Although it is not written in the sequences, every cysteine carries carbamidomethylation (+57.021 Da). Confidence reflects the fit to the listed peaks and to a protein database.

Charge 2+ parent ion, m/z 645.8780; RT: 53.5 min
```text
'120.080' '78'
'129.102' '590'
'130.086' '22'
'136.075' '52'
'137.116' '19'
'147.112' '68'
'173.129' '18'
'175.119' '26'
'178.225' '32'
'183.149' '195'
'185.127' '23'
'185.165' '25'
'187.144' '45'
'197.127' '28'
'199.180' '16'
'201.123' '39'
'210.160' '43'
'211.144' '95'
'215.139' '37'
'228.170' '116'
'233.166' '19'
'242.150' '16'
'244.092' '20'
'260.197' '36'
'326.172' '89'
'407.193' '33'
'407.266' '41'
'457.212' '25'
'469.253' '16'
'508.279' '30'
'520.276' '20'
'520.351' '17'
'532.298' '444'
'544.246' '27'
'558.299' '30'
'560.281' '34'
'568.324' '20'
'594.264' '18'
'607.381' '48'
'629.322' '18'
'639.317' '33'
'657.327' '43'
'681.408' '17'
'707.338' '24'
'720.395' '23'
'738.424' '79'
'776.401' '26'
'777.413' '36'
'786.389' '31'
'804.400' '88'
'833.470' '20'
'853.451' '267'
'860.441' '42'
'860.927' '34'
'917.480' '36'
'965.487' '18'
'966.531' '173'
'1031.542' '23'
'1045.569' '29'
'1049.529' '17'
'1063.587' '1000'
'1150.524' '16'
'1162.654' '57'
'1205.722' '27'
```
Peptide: KVPLDMSLFLK
Reliability: confident, 99%
Mods: none
Elemental formula: C61H103N13O15S
Calculated mass: 1289.7417 Da
Precursor mass error: -0.2 ppm
Protein: Unconventional myosin-Va (MYO5A, Q9Y4I1)
Organism: Homo sapiens
Measured neutral mass: 1289.741 Da
Interpreted peaks: 120.080 is Imm-F | 129.102 is y1-H2O | 130.086 is y1-NH3 | 147.112 is y1 | 173.129 is int(SL-CO) | 197.127 is int(VP) | 201.123 is int(SL) | 210.160 is b2-H2O | 211.144 is b2-NH3 | 228.170 is b2 | 260.197 is y2 | 326.172 is int(PLD) | 407.266 is y3 | 457.212 is int(PLDM) | 520.351 is y4 | 532.298 is y9++ | 544.246 is int(PLDMS) | 607.381 is y5 | 657.327 is int(PLDMSL) | 738.424 is y6 | 853.451 is y7 | 966.531 is y8 | 1045.569 is y9-H2O | 1063.587 is y9 | 1162.654 is y10

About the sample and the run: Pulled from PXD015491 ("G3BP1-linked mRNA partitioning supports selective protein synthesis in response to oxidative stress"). The sample comes from Homo sapiens. Experimental condition: strain: PC-3; material: cells; extract: streptavidin pull-down of APEX-biotinylated proteins; silac mix: light empty-vector APEX control and heavy APEX-G3BP1. For digestion, trypsin was used. Fragmentation by HCD; spectra measured on Orbitrap Fusion Lumos.